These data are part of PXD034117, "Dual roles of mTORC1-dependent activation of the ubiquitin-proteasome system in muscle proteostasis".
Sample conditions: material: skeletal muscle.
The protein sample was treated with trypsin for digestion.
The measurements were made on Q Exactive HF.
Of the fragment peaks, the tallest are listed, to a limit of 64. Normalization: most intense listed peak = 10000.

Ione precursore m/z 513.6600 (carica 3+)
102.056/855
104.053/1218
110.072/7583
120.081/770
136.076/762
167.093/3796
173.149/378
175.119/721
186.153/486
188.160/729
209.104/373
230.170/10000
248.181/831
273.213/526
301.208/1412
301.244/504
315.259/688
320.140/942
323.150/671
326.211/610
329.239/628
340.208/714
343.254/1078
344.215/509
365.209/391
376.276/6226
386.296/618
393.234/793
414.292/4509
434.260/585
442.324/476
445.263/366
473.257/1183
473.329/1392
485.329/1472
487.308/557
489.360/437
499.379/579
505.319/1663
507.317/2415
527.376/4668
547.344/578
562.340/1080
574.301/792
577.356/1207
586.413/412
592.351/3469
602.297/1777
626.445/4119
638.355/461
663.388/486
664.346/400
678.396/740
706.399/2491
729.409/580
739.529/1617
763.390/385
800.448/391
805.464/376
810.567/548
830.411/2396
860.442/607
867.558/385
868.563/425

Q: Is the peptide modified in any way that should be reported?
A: Yes, namely a TMT 6/10/11-plex tag on the N-terminus and a TMT 6/10/11-plex tag on K10.

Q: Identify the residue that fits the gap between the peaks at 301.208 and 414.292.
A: The gap equals 113.084 and corresponds to leucine or isoleucine (L/I), which has a residue mass of 113.084.

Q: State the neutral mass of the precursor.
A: 1537.958 Da, found by subtracting 1.00728 from the m/z and multiplying the difference by 3.

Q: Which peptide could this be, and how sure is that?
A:
#1 [+229.1629]-ALIVLAHSEK[+229.1629] (prob. 0.99)

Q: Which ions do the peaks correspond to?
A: E immonium at 102.056, H immonium at 110.072, internal AH at 209.104, tag ion at 230.170, a1 at 273.213, b1 at 301.208, y4(2+) at 365.209, y1 at 376.276, a2 at 386.296, b2 at 414.292, y2-H2O at 487.308, a3 at 499.379, y2 at 505.319, b3 at 527.376, y3 at 592.351, b4 at 626.445, y4 at 729.409, b5 at 739.529, y5 at 800.448, b6 at 810.567

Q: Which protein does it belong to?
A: NAD(P)H dehydrogenase [quinone] 1 (Nqo1, Q64669), residues 6 to 15.

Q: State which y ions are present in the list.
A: y1, y2, y3, y4 and y5.